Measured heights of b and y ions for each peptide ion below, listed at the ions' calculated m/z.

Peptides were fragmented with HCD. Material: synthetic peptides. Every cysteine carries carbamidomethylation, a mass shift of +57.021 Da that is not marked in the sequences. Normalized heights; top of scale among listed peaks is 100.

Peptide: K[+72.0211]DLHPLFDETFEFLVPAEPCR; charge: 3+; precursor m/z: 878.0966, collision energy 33
175.119/100 "y1"|316.150/13 "b2"
316.645/66 "y5++"|429.234/18 "b3"
566.293/36 "b4"|584.288/32 "b9++"
634.812/45 "b10++"|682.837/9 "y11++"
708.346/22 "b11++"|772.867/40 "b12++"
776.430/25 "b6"|923.499/25 "b7"
1038.526/28 "b8"|1167.568/48 "b9"
1268.616/65 "b10"|1415.684/19 "b11"
1544.727/49 "b12"|1691.795/19 "b13"

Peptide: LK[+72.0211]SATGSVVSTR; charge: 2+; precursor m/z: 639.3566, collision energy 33
175.119/4 "y1"|276.167/1 "y2"
314.207/23 "b2"|359.193/1 "b7++"
363.199/5 "y3"|401.239/8 "b3"
462.267/3 "y4"|561.336/1 "y5"
582.815/2 "y11++"|630.346/2 "b6"
648.367/4 "y6"|705.389/15 "y7"
806.437/19 "y8"|877.474/20 "y9"
964.506/100 "y10"|1164.622/2 "y11"

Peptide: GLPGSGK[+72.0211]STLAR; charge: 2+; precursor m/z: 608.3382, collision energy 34
171.113/2 "b2"|175.119/7 "y1"
246.156/3 "y2"|359.240/2 "y3"
374.222/1 "y6++"|446.248/1 "y8++"
460.288/3 "y4"|474.759/1 "y9++"
523.285/100 "y10++"|547.320/14 "y5"
747.436/4 "y6"|756.389/1 "b8"
804.457/11 "y7"|891.489/16 "y8"
948.511/32 "y9"|1045.564/18 "y10"

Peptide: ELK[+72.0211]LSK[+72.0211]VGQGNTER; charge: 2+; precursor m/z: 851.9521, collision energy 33
175.119/14 "y1"|243.134/18 "b2"
304.162/3 "y2"|405.209/4 "y3"
443.250/42 "b3"|519.252/2 "y4"
556.334/3 "b4"|576.274/17 "y5"
630.831/1 "y11++"|704.332/6 "y6"
761.354/88 "y7"|787.431/1 "y13++"
843.482/2 "b6"|860.422/50 "y8"
1060.538/29 "y9"|1147.570/100 "y10"
1260.654/60 "y11"|1460.770/11 "y12"

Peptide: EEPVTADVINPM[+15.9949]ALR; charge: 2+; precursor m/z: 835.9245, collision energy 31
175.119/100 "y1"|259.092/43 "b2"
288.203/21 "y2"|356.145/19 "b3"
359.240/3 "y3"|556.261/7 "b5"
603.328/45 "y5"|627.298/19 "b6"
658.356/8 "y12++"|706.882/20 "y13++"
717.371/45 "y6"|742.325/9 "b7"
830.455/44 "y7"|929.524/21 "y8"
1044.551/36 "y9"|1115.588/40 "y10"
1216.635/57 "y11"|1312.609/4 "b12"
1315.704/13 "y12"

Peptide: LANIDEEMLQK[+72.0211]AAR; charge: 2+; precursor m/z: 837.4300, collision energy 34
175.119/43 "y1"|185.128/24 "b2"
246.156/11 "y2"|299.171/65 "b3"
317.193/19 "y3"|412.255/4 "b4"
517.309/23 "y4"|527.282/4 "b5"
645.368/33 "y5"|758.452/35 "y6"
889.492/41 "y7"|1018.535/42 "y8"
1147.578/42 "y9"|1262.604/100 "y10"
1375.689/16 "y11"|1489.732/7 "y12"

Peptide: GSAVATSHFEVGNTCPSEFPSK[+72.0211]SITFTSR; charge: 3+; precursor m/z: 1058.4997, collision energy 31
145.061/4 "b2"|175.119/45 "y1"
216.098/7 "b3"|262.151/10 "y2"
315.166/9 "b4"|363.199/18 "y3"
386.203/12 "b5"|487.251/6 "b6"
510.267/12 "y4"|543.764/3 "b11++"
574.283/2 "b7"|598.320/36 "y10++"
611.315/21 "y5"|629.297/10 "b13++"
671.854/26 "y11++"|679.820/29 "b14++"
711.342/1 "b8"|724.399/7 "y6"
808.362/3 "b16++"|811.431/11 "y7"
828.417/46 "y14++"|987.453/18 "b10"
989.934/3 "b19++"|1011.547/7 "y8"
1015.978/18 "y17++"|1044.489/10 "y18++"
1086.521/23 "b11"|1094.023/2 "y19++"
1098.579/16 "y9"|1143.543/5 "b12"
1195.632/100 "y10"|1232.078/14 "y21++"
1257.586/20 "b13"|1342.700/20 "y11"
1344.124/7 "y23++"|1358.634/1 "b14"
1394.648/3 "y24++"|1406.150/6 "b26++"
1518.664/6 "b15"|1558.775/3 "y13"
1615.717/2 "b16"

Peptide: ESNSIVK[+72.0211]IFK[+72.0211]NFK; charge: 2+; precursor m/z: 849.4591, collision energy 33
147.113/100 "y1"|294.181/6 "y2"
331.125/6 "b3"|408.224/14 "y3"
418.157/7 "b4"|608.340/9 "y4"
755.409/20 "y5"|868.493/16 "y6"
1068.609/19 "y7"|1167.677/22 "y8"
1551.805/21 "b12"

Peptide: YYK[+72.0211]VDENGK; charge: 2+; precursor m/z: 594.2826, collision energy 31
147.113/7 "y1"|204.134/14 "y2"
318.177/33 "y3"|327.134/16 "b2"
331.161/1 "y6++"|431.219/16 "y7++"
447.220/25 "y4"|512.751/21 "y8++"
521.230/1 "b8++"|527.250/38 "b3"
562.247/63 "y5"|626.318/1 "b4"
661.315/100 "y6"|861.431/95 "y7"
1024.495/20 "y8"

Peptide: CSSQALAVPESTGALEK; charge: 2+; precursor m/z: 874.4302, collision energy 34
147.113/8 "y1"|248.070/16 "b2"
335.102/5 "b3"|389.239/5 "y3"
460.277/5 "y4"|463.161/9 "b4"
517.298/7 "y5"|534.198/9 "b5"
618.346/6 "y6"|647.282/4 "b6"
705.378/12 "y7"|718.319/5 "b7"
834.420/4 "y8"|931.473/100 "y9"
1030.542/24 "y10"|1101.579/24 "y11"
1214.663/13 "y12"|1285.700/8 "y13"

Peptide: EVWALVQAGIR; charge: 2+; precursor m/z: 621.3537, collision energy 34
175.119/51 "y1"|229.118/18 "b2"
288.203/6 "y2"|345.224/30 "y3"
415.198/12 "b3"|416.262/20 "y4"
486.235/21 "b4"|544.320/56 "y5"
599.319/10 "b5"|643.389/95 "y6"
756.473/100 "y7"|827.510/97 "y8"
1013.589/66 "y9"

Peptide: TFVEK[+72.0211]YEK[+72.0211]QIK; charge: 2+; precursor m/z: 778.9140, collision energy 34
147.113/25 "y1"|249.123/100 "b2"
260.197/10 "y2"|348.192/15 "b3"
388.255/13 "y3"|477.234/6 "b4"
540.800/6 "y7++"|588.372/28 "y4"
677.350/4 "b5"|717.414/29 "y5"
840.414/2 "b6"|880.477/54 "y6"
1080.594/40 "y7"|1209.636/45 "y8"
1308.705/22 "y9"